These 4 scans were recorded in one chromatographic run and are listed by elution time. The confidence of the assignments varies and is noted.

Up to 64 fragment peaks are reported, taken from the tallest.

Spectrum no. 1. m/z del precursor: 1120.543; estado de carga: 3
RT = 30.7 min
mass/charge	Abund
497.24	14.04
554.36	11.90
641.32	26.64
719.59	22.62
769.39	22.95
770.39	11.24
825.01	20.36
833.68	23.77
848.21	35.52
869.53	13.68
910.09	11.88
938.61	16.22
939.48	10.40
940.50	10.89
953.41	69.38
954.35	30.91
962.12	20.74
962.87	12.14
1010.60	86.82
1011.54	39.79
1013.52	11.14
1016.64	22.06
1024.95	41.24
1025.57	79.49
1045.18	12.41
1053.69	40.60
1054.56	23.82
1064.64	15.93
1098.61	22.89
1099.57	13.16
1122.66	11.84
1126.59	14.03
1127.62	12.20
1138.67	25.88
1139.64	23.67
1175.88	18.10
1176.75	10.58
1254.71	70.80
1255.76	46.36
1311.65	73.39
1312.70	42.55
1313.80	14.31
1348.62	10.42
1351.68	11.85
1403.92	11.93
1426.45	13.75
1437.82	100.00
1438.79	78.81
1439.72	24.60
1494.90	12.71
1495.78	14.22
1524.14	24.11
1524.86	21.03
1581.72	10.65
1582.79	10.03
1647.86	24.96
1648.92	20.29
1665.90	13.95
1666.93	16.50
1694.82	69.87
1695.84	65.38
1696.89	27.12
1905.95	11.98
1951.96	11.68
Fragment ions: none
Suggested sequence: unknown

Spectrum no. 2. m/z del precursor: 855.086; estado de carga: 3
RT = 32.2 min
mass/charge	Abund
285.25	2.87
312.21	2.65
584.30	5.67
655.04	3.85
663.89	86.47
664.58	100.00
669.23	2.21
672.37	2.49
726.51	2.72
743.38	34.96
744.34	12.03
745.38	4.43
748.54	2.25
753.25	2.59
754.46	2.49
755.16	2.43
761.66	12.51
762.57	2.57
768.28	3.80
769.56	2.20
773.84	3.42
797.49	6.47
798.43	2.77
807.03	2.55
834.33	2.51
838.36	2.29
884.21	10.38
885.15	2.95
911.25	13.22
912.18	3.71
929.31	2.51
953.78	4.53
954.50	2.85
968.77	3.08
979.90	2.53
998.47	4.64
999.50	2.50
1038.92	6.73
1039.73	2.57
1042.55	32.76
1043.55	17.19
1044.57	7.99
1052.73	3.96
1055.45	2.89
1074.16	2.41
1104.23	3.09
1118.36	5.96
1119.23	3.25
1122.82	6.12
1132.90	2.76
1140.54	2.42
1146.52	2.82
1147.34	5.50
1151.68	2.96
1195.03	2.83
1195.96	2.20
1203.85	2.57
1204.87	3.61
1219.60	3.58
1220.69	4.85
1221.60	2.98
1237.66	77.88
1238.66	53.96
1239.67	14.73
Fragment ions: 285.25 (b4-18) | 312.21 (y3-17) | 663.89 (y13(2+)) | 743.38 (y7) | 744.34 (y7+i) | 761.66 (b17(2+)) | 797.49 (b9) | 798.43 (b9+i) | 884.21 (y18(2+)) | 911.25 (b20(2+)) | 1042.55 (y10) | 1043.55 (y10+i) | 1052.73 (b23(2+)) | 1219.60 (b14-18) | 1237.66 (b14) | 1238.66 (b14+i)
Suggested sequence: GSTGPAGIRGPNGDAGRP[Oxidation]GEP[Oxidation]GLMGPR - 0.35; or GSTGPAGIRGPNGDAGRP[Oxidation]GEPGLM[Oxidation]GPR - 0.05
These differ only in where the modification sits.

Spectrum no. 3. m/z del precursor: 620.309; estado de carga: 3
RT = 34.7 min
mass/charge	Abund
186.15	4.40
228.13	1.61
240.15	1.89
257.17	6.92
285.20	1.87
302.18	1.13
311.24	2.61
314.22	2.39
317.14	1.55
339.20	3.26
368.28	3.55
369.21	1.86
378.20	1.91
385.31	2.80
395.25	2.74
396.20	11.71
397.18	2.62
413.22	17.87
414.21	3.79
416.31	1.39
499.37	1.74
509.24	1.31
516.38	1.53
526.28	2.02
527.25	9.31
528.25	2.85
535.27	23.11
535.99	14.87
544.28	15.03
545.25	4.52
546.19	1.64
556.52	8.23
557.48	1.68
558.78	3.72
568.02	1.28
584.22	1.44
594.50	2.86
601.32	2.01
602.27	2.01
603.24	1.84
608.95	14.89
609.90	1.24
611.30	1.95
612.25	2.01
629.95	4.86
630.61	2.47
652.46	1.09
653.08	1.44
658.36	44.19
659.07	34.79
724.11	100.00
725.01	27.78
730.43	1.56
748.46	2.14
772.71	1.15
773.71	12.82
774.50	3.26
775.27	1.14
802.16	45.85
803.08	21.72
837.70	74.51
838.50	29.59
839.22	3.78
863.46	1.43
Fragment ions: 257.17 (b3) | 314.22 (b4) | 395.25 (b5-18) | 396.20 (b5-17) | 397.18 (b5-17+i) | 413.22 (b5) | 414.21 (b5+i) | 526.28 (b6-18) | 527.25 (b6-17) | 528.25 (b6-17+i) | 535.27 (y17(3+)) | 544.28 (b6) | 545.25 (b6+i) | 556.52 (y12(2+)) | 601.32 (b7) | 629.95 (y13(2+)) | 658.36 (y14(2+)) | 724.11 (y15(2+)) | 748.46 (b8) | 773.71 (y16(2+)) | 802.16 (y17(2+)) | 837.70 (y18(2+))
Suggested sequence: GQAGVMGFPGPKGTAGEP[Oxidation]GK - 0.40; or GQAGVMGFP[Oxidation]GPKGTAGEPGK - 0.30
These differ only in where the modification sits.

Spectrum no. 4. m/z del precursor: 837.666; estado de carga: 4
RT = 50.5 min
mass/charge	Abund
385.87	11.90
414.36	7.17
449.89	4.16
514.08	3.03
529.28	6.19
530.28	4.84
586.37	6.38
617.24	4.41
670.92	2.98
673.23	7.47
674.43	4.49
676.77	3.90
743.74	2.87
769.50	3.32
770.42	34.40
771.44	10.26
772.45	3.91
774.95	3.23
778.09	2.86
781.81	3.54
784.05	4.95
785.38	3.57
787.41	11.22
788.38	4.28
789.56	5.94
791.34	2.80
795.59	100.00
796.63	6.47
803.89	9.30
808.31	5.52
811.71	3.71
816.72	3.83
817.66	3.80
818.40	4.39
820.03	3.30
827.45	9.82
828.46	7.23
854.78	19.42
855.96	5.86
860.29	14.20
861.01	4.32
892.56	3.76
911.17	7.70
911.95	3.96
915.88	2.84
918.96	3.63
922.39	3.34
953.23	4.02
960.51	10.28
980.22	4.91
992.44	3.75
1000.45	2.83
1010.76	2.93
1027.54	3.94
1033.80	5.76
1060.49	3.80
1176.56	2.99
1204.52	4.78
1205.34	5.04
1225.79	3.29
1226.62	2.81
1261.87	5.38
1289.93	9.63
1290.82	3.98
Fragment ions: 385.87 (y8(2+)) | 529.28 (y5) | 586.37 (y6) | 617.24 (b6) | 770.42 (y8) | 771.44 (y8+i) | 787.41 (b8) | 788.38 (b8+i) | 827.45 (y9) | 860.29 (b28(3+)) | 1289.93 (b28(2+))
Suggested sequence: GLP[Oxidation]GEFGLP[Oxidation]GPAGPRGERGTP[Oxidation]GESGAAGPSGPIGSR - 0.25; or GLP[Oxidation]GEFGLP[Oxidation]GP[Oxidation]AGPRGERGTPGESGAAGPSGPIGSR - 0.05; or GLP[Oxidation]GEFGLP[Oxidation]GPAGP[Oxidation]RGERGTPGESGAAGPSGPIGSR - 0.05
These differ only in where the modification sits.

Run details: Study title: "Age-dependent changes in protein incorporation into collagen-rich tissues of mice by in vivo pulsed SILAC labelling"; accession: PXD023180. Taxon: Mus musculus. Proteolytic enzyme: trypsin. The technique used to fragment the peptides was CID. MS2 resolution: low (0.5 m/z tolerance).